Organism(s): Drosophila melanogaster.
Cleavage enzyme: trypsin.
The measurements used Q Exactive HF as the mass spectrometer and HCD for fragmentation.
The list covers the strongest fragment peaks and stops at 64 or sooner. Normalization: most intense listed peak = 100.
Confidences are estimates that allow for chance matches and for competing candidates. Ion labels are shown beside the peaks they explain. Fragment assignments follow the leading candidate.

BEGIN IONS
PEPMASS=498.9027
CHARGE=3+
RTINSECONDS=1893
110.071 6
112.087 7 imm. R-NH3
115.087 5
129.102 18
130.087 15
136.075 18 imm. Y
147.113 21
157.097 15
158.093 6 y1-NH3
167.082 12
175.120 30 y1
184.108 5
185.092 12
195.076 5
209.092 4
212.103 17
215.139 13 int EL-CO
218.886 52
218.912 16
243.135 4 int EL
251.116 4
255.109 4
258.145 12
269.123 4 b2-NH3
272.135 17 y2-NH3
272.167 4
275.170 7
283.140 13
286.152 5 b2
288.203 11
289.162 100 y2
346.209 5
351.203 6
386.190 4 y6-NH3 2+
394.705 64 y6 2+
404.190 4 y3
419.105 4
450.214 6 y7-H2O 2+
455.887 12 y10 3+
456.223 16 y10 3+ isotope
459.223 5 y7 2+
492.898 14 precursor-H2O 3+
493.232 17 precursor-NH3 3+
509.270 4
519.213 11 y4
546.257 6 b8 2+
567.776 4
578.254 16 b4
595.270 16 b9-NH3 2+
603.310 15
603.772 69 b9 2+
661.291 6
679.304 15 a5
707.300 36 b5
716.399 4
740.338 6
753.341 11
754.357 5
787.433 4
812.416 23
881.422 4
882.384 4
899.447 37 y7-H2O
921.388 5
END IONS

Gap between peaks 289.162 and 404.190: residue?
The observed gap, 115.028, agrees with the residue mass of aspartate (D), 115.027.

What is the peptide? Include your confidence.
ERYEELRDDNR
How sure: 99%